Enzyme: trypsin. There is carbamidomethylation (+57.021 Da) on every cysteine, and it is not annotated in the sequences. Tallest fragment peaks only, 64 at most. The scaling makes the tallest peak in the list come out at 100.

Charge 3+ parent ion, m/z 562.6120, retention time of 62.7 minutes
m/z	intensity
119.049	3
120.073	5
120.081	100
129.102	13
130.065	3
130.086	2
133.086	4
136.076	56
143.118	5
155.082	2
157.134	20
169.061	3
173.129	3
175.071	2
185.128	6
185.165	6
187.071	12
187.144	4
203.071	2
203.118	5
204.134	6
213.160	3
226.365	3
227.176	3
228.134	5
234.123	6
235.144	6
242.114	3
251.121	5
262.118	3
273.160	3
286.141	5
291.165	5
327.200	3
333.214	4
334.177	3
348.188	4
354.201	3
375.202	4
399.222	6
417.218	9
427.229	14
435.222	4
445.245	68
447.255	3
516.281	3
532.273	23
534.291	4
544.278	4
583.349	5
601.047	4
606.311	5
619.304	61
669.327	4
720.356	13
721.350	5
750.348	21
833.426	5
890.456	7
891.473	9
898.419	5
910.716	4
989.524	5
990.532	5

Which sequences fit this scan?
EGLYVLNFMSSPGSGK [99%]

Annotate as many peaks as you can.
F immonium = 120.081, y1-H2O = 129.102, y1-NH3 = 130.086, Y immonium = 136.076, internal PG = 155.082, b2-H2O = 169.061, internal SS = 175.071, internal VL-CO = 185.165, b2 = 187.071, y2 = 204.134, internal VL = 213.160, internal LN = 228.134, internal NF-CO = 234.123, internal SPG = 242.114, internal NF = 262.118, y3 = 291.165, internal GLY = 334.177, y4 = 348.188, internal LNF = 375.202, y5-H2O = 427.229, y5 = 445.245, y6 = 532.273, b5-H2O = 544.278, y7 = 619.304, y8 = 750.348

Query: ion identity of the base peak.
m/z 120.081 represents F immonium, namely the immonium ion of phenylalanine.